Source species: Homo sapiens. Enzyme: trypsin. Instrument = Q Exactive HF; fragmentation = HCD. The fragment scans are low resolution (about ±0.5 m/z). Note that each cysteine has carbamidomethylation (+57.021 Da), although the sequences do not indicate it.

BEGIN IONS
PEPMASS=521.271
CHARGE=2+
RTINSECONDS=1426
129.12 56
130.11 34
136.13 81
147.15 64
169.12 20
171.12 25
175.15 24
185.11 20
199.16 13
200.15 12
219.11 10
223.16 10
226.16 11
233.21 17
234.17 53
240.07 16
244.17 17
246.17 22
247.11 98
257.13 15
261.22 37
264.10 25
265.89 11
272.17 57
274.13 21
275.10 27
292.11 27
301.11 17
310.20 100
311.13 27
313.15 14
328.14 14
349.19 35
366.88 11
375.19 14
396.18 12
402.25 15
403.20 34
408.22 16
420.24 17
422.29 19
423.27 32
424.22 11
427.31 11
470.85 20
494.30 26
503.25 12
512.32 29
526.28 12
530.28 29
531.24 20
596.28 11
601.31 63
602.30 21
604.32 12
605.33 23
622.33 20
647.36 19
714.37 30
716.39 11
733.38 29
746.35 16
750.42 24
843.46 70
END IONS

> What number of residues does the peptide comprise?
Residue count: 8.

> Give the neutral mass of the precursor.
The expression (m/z − 1.00728) × 2 evaluates to 1040.527 Da.

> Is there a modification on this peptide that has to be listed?
No, none to report.

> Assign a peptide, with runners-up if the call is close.
QYQQAIYK
Probability: 99%

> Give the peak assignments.
y1 (147.15), y2 (310.20), y3 (423.27), y4 (494.30), y5 (622.33), y6 (750.42), b2 (292.11), b3 (420.24), y1-H2O (129.12), y5-NH3 (605.33), y6-NH3 (733.38), b2-H2O (274.13), b2-NH3 (275.10), b3-H2O (402.25), b3-NH3 (403.20), b4-H2O (530.28), b5-H2O (601.31), b6-H2O (714.37), a2 (264.10), precursor-H2O++ (512.32), Imm-Y (136.13), y3 13C (424.22)

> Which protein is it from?
Protein arginine N-methyltransferase 5 (PRMT5, O14744), residues 336 to 343.

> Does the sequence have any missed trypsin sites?
None were missed.

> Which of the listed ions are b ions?
b2 and b3.

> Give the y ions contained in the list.
y1, y2, y3, y4, y5 and y6.